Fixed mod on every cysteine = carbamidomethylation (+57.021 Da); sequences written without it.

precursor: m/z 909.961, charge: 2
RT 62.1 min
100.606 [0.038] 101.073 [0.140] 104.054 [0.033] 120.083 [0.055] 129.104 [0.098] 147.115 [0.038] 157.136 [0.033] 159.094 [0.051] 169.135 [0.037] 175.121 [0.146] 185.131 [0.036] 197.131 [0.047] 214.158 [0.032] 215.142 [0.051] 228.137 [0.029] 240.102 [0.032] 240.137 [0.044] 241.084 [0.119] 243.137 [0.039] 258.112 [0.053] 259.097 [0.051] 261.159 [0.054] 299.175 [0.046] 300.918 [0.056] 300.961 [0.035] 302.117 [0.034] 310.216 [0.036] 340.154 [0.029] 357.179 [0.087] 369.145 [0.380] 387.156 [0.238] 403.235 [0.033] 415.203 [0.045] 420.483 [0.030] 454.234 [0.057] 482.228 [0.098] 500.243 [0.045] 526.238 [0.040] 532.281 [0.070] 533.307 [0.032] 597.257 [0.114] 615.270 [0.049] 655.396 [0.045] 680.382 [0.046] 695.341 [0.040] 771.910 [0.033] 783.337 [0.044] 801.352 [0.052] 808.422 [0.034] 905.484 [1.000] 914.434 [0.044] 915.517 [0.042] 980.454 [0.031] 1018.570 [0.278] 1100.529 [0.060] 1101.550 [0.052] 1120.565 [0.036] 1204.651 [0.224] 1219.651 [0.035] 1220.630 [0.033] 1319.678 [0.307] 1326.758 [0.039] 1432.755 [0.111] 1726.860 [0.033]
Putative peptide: EEQIDWLPLYEIDR (very strong)
Theoretical neutral mass: 1817.8836 Da
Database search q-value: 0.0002
Observed mass: 1817.907 Da
Residues whose order the peaks leave open: I12-D13
Assigned peaks:
101.073	imm. Q
159.094	imm. W
175.121	y1
215.142	int(EI-CO)
240.102	int(EQ-H2O)
241.084	b2-H2O
243.137	int(EI)
258.112	int(EQ)
259.097	b2
302.117	int(DW)
357.179	int(QID)
369.145	b3-H2O
387.156	b3
403.235	y3
415.203	int(IDW)
482.228	b4-H2O
500.243	b4
532.281	y4
597.257	b5-H2O
615.270	b5
695.341	y5
771.910	y12-H2O(2+)
783.337	b6-H2O
801.352	b6
808.422	y6
905.484	y7
914.434	b7
1018.570	y8
1204.651	y9
1319.678	y10
1432.755	y11

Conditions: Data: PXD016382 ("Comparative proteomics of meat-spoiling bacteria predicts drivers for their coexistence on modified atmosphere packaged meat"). Proteins were digested with trypsin. Recorded with HCD fragmentation (instrument: Q Exactive HF-X).